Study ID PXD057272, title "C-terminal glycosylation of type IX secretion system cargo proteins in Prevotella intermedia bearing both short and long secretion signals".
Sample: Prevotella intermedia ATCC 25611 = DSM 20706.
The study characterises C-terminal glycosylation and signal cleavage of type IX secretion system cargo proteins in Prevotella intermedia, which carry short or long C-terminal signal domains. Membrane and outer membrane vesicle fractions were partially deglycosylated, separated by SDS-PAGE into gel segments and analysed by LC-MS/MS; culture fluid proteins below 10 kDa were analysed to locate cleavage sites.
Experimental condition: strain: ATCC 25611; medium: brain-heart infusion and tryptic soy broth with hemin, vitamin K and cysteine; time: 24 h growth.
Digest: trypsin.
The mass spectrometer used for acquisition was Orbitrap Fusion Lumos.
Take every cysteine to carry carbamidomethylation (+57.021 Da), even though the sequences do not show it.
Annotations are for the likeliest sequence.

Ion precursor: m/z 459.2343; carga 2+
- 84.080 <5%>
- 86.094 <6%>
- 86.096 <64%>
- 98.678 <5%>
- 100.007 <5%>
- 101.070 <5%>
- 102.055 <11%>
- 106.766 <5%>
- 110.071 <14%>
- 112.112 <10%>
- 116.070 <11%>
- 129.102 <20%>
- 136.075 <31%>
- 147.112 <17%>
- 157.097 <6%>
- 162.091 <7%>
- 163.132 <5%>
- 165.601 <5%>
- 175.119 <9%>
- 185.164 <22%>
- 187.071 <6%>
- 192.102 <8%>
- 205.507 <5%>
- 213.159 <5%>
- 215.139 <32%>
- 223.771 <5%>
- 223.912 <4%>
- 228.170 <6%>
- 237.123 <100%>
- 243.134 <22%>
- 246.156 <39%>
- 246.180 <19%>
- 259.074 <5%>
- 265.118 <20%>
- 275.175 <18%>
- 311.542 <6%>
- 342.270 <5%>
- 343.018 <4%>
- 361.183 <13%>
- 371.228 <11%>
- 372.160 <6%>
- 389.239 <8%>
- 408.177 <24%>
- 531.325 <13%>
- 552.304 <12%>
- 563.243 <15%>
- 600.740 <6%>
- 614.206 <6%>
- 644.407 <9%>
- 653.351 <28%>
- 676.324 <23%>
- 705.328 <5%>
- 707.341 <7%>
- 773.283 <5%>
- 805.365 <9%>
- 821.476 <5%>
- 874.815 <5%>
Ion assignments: 147.112: y1; 246.180: y2; 389.239: y3; 552.304: y4; 653.351: y5; 265.118: b2; 129.102: y1-H2O; 228.170: y2-H2O; 371.228: y3-H2O; 237.123: a2; 408.177: int(TYE[Methyl]); 84.080: Imm-K-NH3; 136.075: Imm-Y
Sequences that fit:
1) TYTYE[Methyl]VK (prob. 90%)
Mods: methylation on E5
Elemental formula: C43H64N8O14
Precursor error: -0.2 ppm
Stretches of unproven order: T1-Y2